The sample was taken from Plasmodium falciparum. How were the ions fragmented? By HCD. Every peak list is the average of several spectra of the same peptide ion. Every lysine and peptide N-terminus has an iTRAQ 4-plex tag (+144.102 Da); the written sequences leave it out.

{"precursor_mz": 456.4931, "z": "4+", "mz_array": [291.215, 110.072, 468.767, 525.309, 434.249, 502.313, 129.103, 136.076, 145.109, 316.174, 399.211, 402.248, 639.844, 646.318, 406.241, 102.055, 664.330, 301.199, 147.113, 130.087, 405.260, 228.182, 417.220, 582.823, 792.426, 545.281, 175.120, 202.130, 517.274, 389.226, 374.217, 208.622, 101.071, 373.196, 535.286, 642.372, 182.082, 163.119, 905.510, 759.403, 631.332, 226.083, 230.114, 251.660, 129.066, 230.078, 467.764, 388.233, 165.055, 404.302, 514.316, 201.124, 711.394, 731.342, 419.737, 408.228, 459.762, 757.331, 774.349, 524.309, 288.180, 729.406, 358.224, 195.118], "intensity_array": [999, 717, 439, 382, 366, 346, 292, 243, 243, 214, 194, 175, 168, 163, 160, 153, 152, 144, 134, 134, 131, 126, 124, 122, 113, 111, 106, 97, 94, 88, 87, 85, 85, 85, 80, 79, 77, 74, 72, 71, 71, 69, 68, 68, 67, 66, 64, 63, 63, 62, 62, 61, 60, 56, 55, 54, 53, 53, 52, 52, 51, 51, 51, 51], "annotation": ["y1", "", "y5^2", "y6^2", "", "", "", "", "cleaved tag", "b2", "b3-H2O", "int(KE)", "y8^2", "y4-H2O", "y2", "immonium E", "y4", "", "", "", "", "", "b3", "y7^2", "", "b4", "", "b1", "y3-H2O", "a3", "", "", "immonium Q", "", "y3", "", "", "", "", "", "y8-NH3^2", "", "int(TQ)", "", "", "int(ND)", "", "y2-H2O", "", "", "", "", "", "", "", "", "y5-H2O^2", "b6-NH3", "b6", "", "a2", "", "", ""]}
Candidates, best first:
* GNTQNDIKEEDK (confidence 99%)
PTMs: only the fixed ones
Intensity explained: 52%
Cleavages seen: 11 of 11
Residues whose order the peaks leave open: none